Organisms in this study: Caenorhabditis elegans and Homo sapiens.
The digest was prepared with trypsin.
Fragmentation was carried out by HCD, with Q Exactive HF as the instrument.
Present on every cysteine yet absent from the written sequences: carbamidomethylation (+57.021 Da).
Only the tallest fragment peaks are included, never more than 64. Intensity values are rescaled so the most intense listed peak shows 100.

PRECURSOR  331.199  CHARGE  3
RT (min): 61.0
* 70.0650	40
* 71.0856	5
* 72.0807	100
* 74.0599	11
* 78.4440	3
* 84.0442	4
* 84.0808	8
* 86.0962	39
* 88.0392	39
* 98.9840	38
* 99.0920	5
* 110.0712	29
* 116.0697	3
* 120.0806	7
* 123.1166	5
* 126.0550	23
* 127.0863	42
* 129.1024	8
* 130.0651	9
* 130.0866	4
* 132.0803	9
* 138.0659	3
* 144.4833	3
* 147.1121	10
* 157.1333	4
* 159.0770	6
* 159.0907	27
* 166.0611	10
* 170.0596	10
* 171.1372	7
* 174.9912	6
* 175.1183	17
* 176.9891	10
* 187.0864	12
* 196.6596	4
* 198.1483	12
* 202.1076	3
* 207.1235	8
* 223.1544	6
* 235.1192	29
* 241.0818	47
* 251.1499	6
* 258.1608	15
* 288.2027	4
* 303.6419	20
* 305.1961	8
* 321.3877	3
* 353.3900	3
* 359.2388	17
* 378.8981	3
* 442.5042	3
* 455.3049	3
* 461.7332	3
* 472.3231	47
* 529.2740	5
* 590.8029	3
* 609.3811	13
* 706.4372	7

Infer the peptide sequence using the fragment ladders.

The precursor, m/z 331.199 with charge state 3+, has neutral mass 990.575 Da.

Series: y; read from: C-terminus; start: water plus a proton (19.018):
y1 175.1183: +156.1005 = R
y2 288.2027: +113.0844 = L/I
y3 359.2388: +71.0361 = A
y4 472.3231: +113.0843 = L/I
y5 609.3811: +137.0580 = H
y6 706.4372: +97.0561 = P
Whole peptide (MH+) minus the last y ion: 285.15 = maybe E + R, or V + W; order not shown

Partial sequence: [285.15]PHLALR. Read L as L or I.

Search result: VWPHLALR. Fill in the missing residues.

VW weighs 285.148, for the gap of 285.15.
Its calculated mass is 990.576 Da, and the precursor gives 990.575.

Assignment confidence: 98%
Interpreted peaks:
  175.1183 y1+
  288.2027 y2+
  359.2388 y3+
  472.3231 y4+
  609.3811 y5+
  305.1961 y5++
  706.4372 y6+
  258.1608 a2+
  207.1235 internal-PH-CO
  223.1544 internal-HL-CO
  235.1192 internal-PH
  251.1499 internal-HL
  70.0650 Imm-P
  72.0807 Imm-V
  86.0962 Imm-L/I
  110.0712 Imm-H
  159.0907 Imm-W